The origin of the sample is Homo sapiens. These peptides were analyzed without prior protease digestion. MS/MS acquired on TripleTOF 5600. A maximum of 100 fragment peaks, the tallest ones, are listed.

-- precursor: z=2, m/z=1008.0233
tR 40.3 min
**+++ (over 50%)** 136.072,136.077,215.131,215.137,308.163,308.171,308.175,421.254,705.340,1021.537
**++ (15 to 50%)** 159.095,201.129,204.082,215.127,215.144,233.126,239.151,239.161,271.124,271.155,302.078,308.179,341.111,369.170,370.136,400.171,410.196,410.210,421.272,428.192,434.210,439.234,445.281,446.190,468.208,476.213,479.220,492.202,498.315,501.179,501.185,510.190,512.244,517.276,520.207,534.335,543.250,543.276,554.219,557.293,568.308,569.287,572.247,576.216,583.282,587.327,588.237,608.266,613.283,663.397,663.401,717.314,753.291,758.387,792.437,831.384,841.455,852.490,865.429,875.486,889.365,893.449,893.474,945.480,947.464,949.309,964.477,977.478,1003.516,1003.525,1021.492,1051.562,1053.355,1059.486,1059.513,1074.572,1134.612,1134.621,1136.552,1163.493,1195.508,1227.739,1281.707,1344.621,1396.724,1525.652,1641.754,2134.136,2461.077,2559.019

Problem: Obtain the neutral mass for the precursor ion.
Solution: Result 2014.032 Da; calc: (m/z − 1.00728) × 2.

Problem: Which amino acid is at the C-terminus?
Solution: That is valine (V).

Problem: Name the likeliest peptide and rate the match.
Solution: {"AVHIIEETQLFQDFEPV": "99%"}

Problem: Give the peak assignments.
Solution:
mz,ion
215.137,y2+
308.171,b3+
1021.537,b9+
421.254,b4+
717.314,y6-NH3+
893.474,b8+
534.335,b5+
792.437,b7+
1003.525,b9-H2O+
1281.707,b11+
977.478,y8-NH3+
875.486,b8-H2O+
663.397,b6+
1134.612,b10+

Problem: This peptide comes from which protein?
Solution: Semaphorin-4D (SEMA4D, Q92854), residues 457 to 473.

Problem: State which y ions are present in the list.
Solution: y2.

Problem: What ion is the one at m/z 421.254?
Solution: For m/z 421.254, the assignment is b4+: the first 4 residues (AVHI), charge 1+.